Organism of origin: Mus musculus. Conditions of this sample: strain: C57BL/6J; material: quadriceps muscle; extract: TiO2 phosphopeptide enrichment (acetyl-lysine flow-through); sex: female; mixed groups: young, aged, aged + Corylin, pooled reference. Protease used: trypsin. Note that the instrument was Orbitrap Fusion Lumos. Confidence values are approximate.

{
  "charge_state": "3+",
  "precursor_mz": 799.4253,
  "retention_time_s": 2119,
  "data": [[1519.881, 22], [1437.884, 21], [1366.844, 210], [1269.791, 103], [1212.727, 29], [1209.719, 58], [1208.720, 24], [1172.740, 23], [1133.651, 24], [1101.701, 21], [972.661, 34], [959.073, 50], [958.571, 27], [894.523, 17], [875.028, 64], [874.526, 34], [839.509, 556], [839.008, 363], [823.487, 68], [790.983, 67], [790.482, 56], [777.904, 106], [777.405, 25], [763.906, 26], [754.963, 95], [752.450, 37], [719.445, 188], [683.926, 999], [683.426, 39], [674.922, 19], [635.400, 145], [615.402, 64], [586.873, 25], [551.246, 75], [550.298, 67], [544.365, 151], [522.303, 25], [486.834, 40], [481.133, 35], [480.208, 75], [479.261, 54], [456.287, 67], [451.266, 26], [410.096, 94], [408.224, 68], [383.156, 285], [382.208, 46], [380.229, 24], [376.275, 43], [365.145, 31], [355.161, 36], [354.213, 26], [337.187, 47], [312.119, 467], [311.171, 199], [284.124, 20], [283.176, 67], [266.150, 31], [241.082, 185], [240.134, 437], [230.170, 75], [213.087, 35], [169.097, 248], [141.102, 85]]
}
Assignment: [Acetyl]-S[Phospho]EAAPAAPAAAPPAEK[TMT6plex]APAK[TMT6plex] [near certain, 99%]
Chemical formula: C98[13C]8H173N24[15N]2O34P | Calculated mass: 2395.2554 Da | Error: -0.6 ppm | Precursor neutral mass: 2395.254 Da | Order not shown by the fragments: S1-A3, P5-A6, P18-A19
Fragment assignments: 376.28 [y1] | 544.37 [y3] | 615.40 [y4] | 972.66 [y5] | 486.83 [y5^2] | 1101.70 [y6] | 1172.74 [y7] | 586.87 [y7^2] | 1269.79 [y8] | 635.40 [y8^2] | 1366.84 [y9] | 683.93 [y9^2] | 1437.88 [y10] | 719.45 [y10^2] | 754.96 [y11^2] | 790.48 [y12^2] | 839.01 [y13^2] | 874.53 [y14^2] | 958.57 [y16^2] | 410.10 [b3] | 481.13 [b4] | 674.92 [y9-H2O^2] | 241.08 [b2-H3PO4] | 312.12 [b3-H3PO4] | 383.16 [b4-H3PO4] | 480.21 [b5-H3PO4] | 551.25 [b6-H3PO4] | 141.10 [internal AP-CO] | 169.10 [internal AP] | 240.13 [internal AAP] | 266.15 [internal APP] | 311.17 [internal AAPA] | 337.19 [internal PAAP] | 408.22 [internal PAAPA] | 479.26 [internal PAAPAA] | 752.45 [internal PPAEK[TMT6plex]] | 823.49 [internal PPAEK[TMT6plex]A] | 230.17 [whole tag] | 790.98 [y12^2 13C] | 839.51 [y13^2 13C] | 875.03 [y14^2 13C] | 959.07 [y16^2 13C]